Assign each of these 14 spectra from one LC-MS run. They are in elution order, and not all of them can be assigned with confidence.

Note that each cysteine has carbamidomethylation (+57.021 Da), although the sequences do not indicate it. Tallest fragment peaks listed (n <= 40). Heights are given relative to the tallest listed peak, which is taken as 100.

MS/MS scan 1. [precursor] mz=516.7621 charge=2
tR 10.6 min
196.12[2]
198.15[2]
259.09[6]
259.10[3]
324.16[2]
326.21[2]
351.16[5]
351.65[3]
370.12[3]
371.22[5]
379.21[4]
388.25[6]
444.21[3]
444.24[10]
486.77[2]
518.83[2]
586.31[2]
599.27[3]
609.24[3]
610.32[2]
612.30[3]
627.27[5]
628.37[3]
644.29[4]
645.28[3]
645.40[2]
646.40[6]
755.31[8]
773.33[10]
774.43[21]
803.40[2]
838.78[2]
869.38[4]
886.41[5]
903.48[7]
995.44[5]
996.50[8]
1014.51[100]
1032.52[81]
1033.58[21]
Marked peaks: 388.25 y3 +QIK | 645.40 y5 +KE | 774.43 y6 +E | 903.48 y7 +E | 259.10 b2 +Q[Deamidated]E | 645.28 b5 +EKE | 773.33 b6 +Q | 886.41 b7 +I | 371.22 y3-NH3 | 628.37 y5-NH3 | 379.21 y6-NH3++ | 627.27 b5-H2O | 755.31 b6-H2O | 869.38 b7-NH3 | 1032.52 parent
Hits:
1) Q[Deamidated]EEKEQIK | 0.99
PTMs: deamidation on Q1 | Calculated mass: 1031.5135 Da | Error: -3.7 ppm | Backbone bonds with an ion: 6 of 7 | Precursor neutral mass: 1031.510 Da | Order not shown by the fragments: K4-E5

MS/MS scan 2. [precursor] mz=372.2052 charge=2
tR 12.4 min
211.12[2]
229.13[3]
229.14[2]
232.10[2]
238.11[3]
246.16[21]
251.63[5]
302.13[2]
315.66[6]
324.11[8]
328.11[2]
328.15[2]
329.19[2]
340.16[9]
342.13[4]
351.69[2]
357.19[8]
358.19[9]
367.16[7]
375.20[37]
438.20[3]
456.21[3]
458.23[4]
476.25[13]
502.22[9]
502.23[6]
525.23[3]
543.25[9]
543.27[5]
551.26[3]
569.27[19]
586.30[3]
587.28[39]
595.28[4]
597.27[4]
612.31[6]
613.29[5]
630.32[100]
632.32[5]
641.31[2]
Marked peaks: 246.16 y2 +AR | 375.20 y3 +E | 476.25 y4 +T | 630.32 y6 +AT[Dehydrated] | 315.66 y6++ | 229.13 y2-NH3 | 357.19 y3-H2O | 458.23 y4-H2O | 612.31 y6-H2O | 613.29 y6-NH3 | 302.13 int. TEA
Hits:
1) LAT[Dehydrated]TEAR | 0.85
2) other | 0.15
PTMs: dehydration on T3 | Calculated mass: 742.3974 Da | Error: -2.0 ppm | Backbone bonds with an ion: 4 of 6 | Precursor neutral mass: 742.396 Da | Order not shown by the fragments: A2-T3, A6-R7

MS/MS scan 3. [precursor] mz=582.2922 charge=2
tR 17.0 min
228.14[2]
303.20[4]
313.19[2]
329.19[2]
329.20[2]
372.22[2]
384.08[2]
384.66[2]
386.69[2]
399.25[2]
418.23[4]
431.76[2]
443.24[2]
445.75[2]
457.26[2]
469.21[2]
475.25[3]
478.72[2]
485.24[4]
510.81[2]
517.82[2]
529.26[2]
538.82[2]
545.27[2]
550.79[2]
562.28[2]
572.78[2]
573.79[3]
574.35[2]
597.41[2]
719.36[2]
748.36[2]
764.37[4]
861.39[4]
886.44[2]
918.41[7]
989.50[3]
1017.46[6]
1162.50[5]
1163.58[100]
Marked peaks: 303.20 y3 +GVK | 418.23 y4 +N[Deamidated] | 475.25 y5 +G | 228.14 b2 +AR | 485.24 b5 +EGA | 861.39 b9 | 918.41 b10 +G | 1017.46 b11 +V | 329.20 a3 | 573.79 parent-NH3++ | 1163.58 parent
Hits:
1) AREGAFGGN[Deamidated]GVK | 0.99
PTMs: deamidation on N9 | Calculated mass: 1162.5731 Da | Error: -2.8 ppm | Backbone bonds with an ion: 7 of 11 | Precursor neutral mass: 1162.570 Da | Order not shown by the fragments: A1-R2, E3-A5, F6-G7

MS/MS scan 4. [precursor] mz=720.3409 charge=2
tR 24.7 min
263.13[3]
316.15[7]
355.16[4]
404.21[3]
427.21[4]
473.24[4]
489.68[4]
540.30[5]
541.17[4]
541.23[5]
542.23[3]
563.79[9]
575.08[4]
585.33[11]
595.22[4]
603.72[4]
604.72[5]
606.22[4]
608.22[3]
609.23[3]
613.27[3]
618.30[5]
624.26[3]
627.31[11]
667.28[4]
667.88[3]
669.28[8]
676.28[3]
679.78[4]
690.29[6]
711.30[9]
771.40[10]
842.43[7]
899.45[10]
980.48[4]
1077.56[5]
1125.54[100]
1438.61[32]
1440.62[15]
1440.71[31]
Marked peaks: 316.15 y3 +PAQ[Deamidated] | 585.33 y5 +LR | 771.40 y7 +AD | 842.43 y8 +A | 899.45 y9 +G | 1125.54 y11 +PE | 627.31 y12++ +Q | 541.23 b5 | 669.28 b7 +GA | 618.30 y12-H2O++ | 355.16 int. QPE
Hits:
1) DAQPEGAADLRPAQ[Deamidated] | 0.98
PTMs: deamidation on Q14 | Calculated mass: 1438.6688 Da | Error: -1.1 ppm | Backbone bonds with an ion: 7 of 13 | Precursor neutral mass: 1438.667 Da | Order not shown by the fragments: D1-A2, P4-E5, A8-D9, L10-R11, P12-Q14

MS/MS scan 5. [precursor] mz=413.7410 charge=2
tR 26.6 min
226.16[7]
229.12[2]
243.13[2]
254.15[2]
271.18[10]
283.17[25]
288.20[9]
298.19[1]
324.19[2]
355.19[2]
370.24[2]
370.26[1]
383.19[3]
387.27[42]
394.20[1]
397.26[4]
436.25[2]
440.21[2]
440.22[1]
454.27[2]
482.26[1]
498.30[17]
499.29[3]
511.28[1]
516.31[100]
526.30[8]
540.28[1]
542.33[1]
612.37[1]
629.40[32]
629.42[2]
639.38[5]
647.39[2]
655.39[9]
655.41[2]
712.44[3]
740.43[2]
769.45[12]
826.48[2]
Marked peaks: 288.20 y2 +IR | 387.27 y3 +V | 516.31 y4 +E | 629.40 y5 +L | 712.44 y6 +T[Dehydrated] | 769.45 y7 +G | 440.21 b5 | 271.18 y2-NH3 | 370.24 y3-NH3 | 498.30 y4-H2O | 499.29 y4-NH3 | 612.37 y5-NH3 | 826.48 parent | 229.12 int. EV | 243.13 int. LE | 254.15 int. GT[Dehydrated]L | 383.19 int. GT[Dehydrated]LE
Hits:
1) GGT[Dehydrated]LEVIR | 0.90
PTMs: dehydration on T3 | Calculated mass: 825.4709 Da | Error: -4.1 ppm | Backbone bonds with an ion: 6 of 7 | Precursor neutral mass: 825.467 Da | Order not shown by the fragments: I7-R8

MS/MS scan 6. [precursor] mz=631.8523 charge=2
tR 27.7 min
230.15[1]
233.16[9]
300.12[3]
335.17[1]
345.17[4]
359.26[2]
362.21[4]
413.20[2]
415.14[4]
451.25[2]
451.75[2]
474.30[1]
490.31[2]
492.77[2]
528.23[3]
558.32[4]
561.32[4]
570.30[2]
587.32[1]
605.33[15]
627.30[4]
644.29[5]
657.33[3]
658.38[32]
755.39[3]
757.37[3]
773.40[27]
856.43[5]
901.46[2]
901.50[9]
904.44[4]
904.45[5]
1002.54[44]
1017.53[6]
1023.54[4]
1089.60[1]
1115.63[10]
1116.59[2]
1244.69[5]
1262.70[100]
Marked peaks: 359.26 y3 +IVK | 474.30 y4 +D | 561.32 y5 +S | 658.38 y6 +P | 773.40 y7 +D | 901.50 y8 +K | 451.25 y8++ | 1002.54 y9 +T | 1115.63 y10 +I | 558.32 y10++ | 362.21 b3 +FIT | 490.31 b4 +K | 605.33 b5 +D | 904.44 b8 +PSD | 1017.53 b9 +I | 1116.59 b10 +V | 755.39 y7-H2O | 492.77 y9-H2O++ | 587.32 b5-H2O | 233.16 a2 | 1262.70 parent | 300.12 int. DPS | 345.17 int. TKD | 413.20 int. PSDI | 415.14 int. DPSD
Hits:
1) FITKDPSDIVK | 0.99
PTMs: none | Calculated mass: 1261.6918 Da | Error: -1.4 ppm | Backbone bonds with an ion: 10 of 10 | Precursor neutral mass: 1261.690 Da | Order not shown by the fragments: none

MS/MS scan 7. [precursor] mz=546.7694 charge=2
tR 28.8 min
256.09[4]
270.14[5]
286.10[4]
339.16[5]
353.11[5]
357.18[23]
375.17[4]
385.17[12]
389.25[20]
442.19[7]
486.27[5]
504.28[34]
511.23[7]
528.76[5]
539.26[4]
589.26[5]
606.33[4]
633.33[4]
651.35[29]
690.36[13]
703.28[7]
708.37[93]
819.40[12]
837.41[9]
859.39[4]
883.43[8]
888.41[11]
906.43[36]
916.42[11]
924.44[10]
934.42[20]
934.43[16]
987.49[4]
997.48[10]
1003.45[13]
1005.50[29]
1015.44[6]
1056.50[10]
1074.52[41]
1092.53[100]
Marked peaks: 389.25 y3 +TLR | 504.28 y4 +D | 651.35 y5 +F | 708.37 y6 +G | 837.41 y7 +E | 906.43 y8 +S[Dehydrated] | 1005.50 y9 +V | 385.17 b4 | 442.19 b5 +G | 589.26 b6 +F | 486.27 y4-H2O | 633.33 y5-H2O | 690.36 y6-H2O | 819.40 y7-H2O | 888.41 y8-H2O | 987.49 y9-H2O | 357.18 a4 | 1092.53 parent | 256.09 int. S[Dehydrated]EG
Hits:
1) SVS[Dehydrated]EGFDTLR | 0.85
2) SVSE[Dehydrated]GFDTLR | 0.05
PTMs: dehydration on S3 | Calculated mass: 1091.5247 Da | Error: -0.4 ppm | Backbone bonds with an ion: 7 of 9 | Precursor neutral mass: 1091.524 Da | Order not shown by the fragments: T8-R10

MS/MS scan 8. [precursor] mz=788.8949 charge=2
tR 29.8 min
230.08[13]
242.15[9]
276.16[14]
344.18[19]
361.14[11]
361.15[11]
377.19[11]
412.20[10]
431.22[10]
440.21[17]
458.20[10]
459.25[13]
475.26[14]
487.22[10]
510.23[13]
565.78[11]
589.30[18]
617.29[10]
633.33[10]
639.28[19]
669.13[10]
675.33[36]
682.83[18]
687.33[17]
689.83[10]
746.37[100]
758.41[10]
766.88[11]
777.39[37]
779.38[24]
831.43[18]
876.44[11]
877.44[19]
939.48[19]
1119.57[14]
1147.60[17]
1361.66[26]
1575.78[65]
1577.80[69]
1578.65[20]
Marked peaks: 675.33 y6 | 746.37 y7 +A | 1119.57 y10 +PYI | 344.18 b3 +TLE | 831.43 b8 | 440.21 b5-H2O
Hits:
1) TLEGGPYIAQ[Deamidated]EAQAK | 0.30
2) TLEGGPYIAQEAQ[Deamidated]AK | 0.25
3) other | 0.45
Precursor neutral mass: 1575.775 Da

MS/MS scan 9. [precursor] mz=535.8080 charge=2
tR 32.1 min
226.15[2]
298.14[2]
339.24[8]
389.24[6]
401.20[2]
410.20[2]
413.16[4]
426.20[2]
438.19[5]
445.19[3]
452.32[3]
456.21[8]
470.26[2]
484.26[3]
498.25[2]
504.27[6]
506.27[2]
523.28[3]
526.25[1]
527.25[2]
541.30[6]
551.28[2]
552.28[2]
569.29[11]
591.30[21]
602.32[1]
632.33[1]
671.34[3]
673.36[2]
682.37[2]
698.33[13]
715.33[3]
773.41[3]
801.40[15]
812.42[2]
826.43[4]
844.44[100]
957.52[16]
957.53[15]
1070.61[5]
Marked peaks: 389.24 y3 +LEK | 504.27 y4 +D | 591.30 y5 +S | 773.41 y7 +T[Dehydrated]V | 844.44 y8 +A | 957.52 y9 +I | 682.37 b7 | 826.43 y8-H2O | 470.26 y9-H2O++ | 1070.61 parent | 445.19 int. SDLE
Hits:
1) LIAT[Dehydrated]VSDLEK | 0.85
2) other | 0.15
PTMs: dehydration on T4 | Calculated mass: 1069.6019 Da | Error: -0.4 ppm | Backbone bonds with an ion: 6 of 9 | Precursor neutral mass: 1069.601 Da | Order not shown by the fragments: T4-V5, L8-K10

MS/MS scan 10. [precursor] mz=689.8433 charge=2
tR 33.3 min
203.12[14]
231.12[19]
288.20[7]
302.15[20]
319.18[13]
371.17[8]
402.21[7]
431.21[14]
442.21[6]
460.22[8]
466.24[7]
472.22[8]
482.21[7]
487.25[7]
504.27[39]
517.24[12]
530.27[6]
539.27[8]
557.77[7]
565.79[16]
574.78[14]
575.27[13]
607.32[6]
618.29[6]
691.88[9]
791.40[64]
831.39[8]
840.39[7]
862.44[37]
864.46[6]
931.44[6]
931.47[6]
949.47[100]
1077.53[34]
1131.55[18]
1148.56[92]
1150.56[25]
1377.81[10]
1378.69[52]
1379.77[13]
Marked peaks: 504.27 y4 | 791.40 y6 +TW | 862.44 y7 +A | 949.47 y8 +S | 1077.53 y9 +Q | 539.27 y9++ | 1148.56 y10 +A | 574.78 y10++ | 231.12 b2 +MV | 302.15 b3 +A | 517.24 b5 +QS | 487.25 y4-NH3 | 931.47 y8-H2O | 466.24 y8-H2O++ | 530.27 y9-H2O++ | 1131.55 y10-NH3 | 565.79 y10-H2O++ | 203.12 a2
Hits:
1) MVAQSATWTDLR | 0.99
PTMs: none | Calculated mass: 1377.6711 Da | Error: +0.7 ppm | Backbone bonds with an ion: 6 of 11 | Precursor neutral mass: 1377.672 Da | Order not shown by the fragments: M1-V2, T7-W8, T9-R12

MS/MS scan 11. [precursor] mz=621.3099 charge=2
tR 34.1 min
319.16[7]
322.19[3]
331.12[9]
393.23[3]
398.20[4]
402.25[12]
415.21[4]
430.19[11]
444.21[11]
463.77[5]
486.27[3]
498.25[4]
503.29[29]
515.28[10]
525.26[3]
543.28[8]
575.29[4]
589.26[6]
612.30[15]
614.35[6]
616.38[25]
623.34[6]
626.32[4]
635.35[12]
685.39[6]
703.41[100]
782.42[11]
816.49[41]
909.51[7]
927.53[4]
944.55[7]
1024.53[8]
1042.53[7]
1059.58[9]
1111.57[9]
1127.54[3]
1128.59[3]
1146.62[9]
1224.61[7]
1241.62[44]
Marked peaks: 322.19 y2 +FR | 393.23 y3 +A | 635.35 y5 +LE | 782.42 y6 +F | 589.26 b5-H2O | 612.30 parent-H2O++ | 1241.62 parent
Hits:
1) Q[Deamidated]SDKFLEAFR | 0.45
2) QSDKFLEAFR as its M+1 isotope | 0.10
3) other | 0.45
Precursor neutral mass: 1240.605 Da

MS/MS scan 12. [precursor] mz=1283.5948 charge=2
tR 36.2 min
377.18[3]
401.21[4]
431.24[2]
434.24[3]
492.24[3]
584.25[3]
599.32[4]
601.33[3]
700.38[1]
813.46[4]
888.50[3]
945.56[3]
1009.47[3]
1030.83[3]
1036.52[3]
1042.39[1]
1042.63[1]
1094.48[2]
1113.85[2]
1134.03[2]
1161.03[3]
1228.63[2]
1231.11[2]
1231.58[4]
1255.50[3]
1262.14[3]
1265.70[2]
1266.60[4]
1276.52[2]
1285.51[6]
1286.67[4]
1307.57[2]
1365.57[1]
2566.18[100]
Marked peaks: 431.24 y4 | 599.32 y6 +PA | 700.38 y7 +T | 813.46 y8 +L | 1134.03 y23++ | 401.21 b4 | 1094.48 b10 | 1307.57 b13 +GGV | 1161.03 y24-NH3++ | 2566.18 parent
Hits:
1) DLATFQTN[Deamidated]SDGGVGCGTALTPAGQAR | 0.50
2) DLATFQ[Deamidated]TNSDGGVGCGTALTPAGQAR | 0.30
3) other | 0.20
Precursor neutral mass: 2565.175 Da

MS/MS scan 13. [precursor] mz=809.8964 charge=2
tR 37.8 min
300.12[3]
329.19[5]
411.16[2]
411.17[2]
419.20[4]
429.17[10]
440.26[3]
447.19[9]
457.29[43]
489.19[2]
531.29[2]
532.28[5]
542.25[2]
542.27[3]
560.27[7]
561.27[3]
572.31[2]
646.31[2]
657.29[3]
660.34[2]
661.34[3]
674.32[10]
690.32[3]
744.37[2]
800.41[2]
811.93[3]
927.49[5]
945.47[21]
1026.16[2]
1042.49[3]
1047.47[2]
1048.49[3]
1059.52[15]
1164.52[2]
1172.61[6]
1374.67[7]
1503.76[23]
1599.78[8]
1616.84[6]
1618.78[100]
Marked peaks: 457.29 y4 | 572.31 y5 +D | 945.47 y8 +PEF | 1059.52 y9 +N | 1172.61 y10 +L | 660.34 y11++ +F | 1503.76 y13 +PS | 300.12 b3 +DPS | 447.19 b4 +F | 560.27 b5 +L | 674.32 b6 +N | 1047.47 b9 +PEF | 440.26 y4-NH3 | 1042.49 y9-NH3 | 429.17 b4-H2O | 542.27 b5-H2O | 657.29 b6-NH3 | 532.28 a5 | 1618.78 parent
Hits:
1) DPSFLNPEFDPGRK | 0.99
PTMs: none | Calculated mass: 1617.7787 Da | Error: -0.3 ppm | Backbone bonds with an ion: 7 of 13 | Precursor neutral mass: 1617.778 Da | Order not shown by the fragments: P2-S3, P7-F9, P11-K14

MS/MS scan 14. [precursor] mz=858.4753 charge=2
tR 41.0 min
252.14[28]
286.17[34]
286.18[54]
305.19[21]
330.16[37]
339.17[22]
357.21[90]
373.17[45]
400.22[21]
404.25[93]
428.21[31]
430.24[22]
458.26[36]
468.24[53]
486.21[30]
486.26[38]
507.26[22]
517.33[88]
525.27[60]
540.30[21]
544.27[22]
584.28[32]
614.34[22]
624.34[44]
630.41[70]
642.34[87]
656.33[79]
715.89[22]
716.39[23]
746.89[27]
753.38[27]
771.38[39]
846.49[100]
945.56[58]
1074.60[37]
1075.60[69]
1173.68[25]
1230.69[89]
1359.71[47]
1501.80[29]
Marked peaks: 305.19 y3 +TGK | 404.25 y4 +V | 517.33 y5 +I | 630.41 y6 +I | 846.49 y8 +SE | 945.56 y9 +V | 1074.60 y10 +E | 1173.68 y11 +V | 1230.69 y12 +G | 1359.71 y13 +E | 715.89 y14++ +A | 1501.80 y15 +A | 286.18 b3 +TIA | 357.21 b4 +A | 486.26 b5 +E | 642.34 b7 +GV | 771.38 b8 +E | 468.24 b5-H2O | 525.27 b6-H2O | 624.34 b7-H2O | 753.38 b8-H2O | 458.26 a5 | 716.39 y14++ isotope
Hits:
1) TIAAEGVEVSEIIVTGK | 0.99
PTMs: none | Calculated mass: 1714.9353 Da | Error: +0.4 ppm | Backbone bonds with an ion: 12 of 16 | Precursor neutral mass: 1714.936 Da | Order not shown by the fragments: T1-I2, S10-E11, T15-K17

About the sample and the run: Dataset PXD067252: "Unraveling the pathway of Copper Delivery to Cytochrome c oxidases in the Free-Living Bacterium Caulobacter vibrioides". Organism(s): Caulobacter vibrioides NA1000. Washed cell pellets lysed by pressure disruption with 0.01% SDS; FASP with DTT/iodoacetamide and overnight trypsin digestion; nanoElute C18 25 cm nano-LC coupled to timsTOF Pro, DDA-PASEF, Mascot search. Sample details: strain: NA1000; material: whole cells. Proteolytic enzyme: trypsin. Instrument for these spectra: timsTOF Pro.